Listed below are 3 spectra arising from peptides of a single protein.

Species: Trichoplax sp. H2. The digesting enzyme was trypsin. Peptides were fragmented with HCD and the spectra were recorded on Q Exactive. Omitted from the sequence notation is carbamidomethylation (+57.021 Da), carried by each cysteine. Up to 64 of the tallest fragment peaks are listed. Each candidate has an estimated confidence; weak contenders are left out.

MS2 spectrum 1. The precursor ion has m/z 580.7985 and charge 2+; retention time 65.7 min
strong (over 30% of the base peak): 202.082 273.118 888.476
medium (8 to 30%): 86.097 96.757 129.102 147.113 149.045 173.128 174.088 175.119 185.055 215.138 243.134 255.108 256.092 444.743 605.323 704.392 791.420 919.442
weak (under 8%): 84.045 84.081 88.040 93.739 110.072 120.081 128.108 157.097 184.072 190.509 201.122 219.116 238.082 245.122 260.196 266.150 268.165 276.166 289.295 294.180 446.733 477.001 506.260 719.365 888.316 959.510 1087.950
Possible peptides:
  NSAPSVVTETR - firm, 99%
Interpreted peaks: 84.045 = immonium E-H2O, 173.128 = internal VT-CO, 174.088 = a2, 175.119 = y1, 184.072 = b2-H2O, 185.055 = b2-NH3, 201.122 = internal VT, 202.082 = b2, 245.122 = a3, 255.108 = b3-H2O, 256.092 = b3-NH3, 273.118 = b3, 276.166 = y2, 444.743 = y8^2+, 506.260 = y4, 605.323 = y5, 704.392 = y6, 791.420 = y7, 888.476 = y8, 959.510 = y9

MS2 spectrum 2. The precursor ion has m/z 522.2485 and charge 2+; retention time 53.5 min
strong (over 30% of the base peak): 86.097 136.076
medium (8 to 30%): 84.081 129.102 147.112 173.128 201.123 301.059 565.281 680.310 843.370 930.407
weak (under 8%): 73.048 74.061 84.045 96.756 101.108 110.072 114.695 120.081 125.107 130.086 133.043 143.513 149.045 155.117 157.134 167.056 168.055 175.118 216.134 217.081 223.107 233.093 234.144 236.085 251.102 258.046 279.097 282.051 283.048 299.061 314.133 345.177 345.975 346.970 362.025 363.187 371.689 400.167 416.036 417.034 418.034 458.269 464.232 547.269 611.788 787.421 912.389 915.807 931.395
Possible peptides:
  LSYDTTESK - firm, 99%
Interpreted peaks: 74.061 = immonium T, 84.045 = immonium E-H2O, 84.081 = immonium K-NH3, 86.097 = immonium L/I, 101.108 = immonium K, 129.102 = y1-H2O, 130.086 = y1-NH3, 136.076 = immonium Y, 147.112 = y1, 173.128 = a2, 201.123 = b2, 216.134 = y2-H2O, 217.081 = internal DT, 223.107 = internal SY-CO, 233.093 = internal SY-H2O, 234.144 = y2, 251.102 = internal SY, 279.097 = internal YD, 345.177 = y3-H2O, 363.187 = y3, 464.232 = y4, 547.269 = y5-H2O, 565.281 = y5, 680.310 = y6, 843.370 = y7, 912.389 = y8-H2O, 930.407 = y8

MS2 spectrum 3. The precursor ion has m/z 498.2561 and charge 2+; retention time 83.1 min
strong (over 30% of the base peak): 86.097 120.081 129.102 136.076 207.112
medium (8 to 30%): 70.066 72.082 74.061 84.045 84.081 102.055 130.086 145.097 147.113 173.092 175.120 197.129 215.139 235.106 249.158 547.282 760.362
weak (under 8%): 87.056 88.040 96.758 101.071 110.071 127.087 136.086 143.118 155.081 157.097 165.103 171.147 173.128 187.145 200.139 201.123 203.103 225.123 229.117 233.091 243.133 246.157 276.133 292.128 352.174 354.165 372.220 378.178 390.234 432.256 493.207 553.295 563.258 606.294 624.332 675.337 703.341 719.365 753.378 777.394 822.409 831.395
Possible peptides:
  ELEAYGSVK - firm, 99%
Interpreted peaks: 72.082 = immonium V, 84.045 = immonium E-H2O, 84.081 = immonium K-NH3, 86.097 = immonium L/I, 102.055 = a1, 129.102 = y1-H2O, 130.086 = y1-NH3, 136.076 = immonium Y, 147.113 = y1, 215.139 = a2, 225.123 = b2-H2O, 243.133 = b2, 354.165 = b3-H2O, 372.220 = y4-H2O, 390.234 = y4, 553.295 = y5, 624.332 = y6, 753.378 = y7
Probably co-isolated: YAGPLDCAK, 2+, precursor 497.74. Ions: 235.106 = b2, 292.128 = b3, 378.178 = y3, 493.207 = y4, 606.294 = y5, 703.341 = y6, 760.362 = y7, 831.395 = y8

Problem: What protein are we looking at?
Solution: U1 small nuclear ribonucleoprotein 70 kDa (TRIADDRAFT_51837, B3RL10, Trichoplax adhaerens).

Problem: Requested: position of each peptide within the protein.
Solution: NSAPSVVTETR (52-62), LSYDTTESK (109-117), ELEAYGSVK (121-129).

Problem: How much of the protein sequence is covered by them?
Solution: 29 of 342 residues (8%).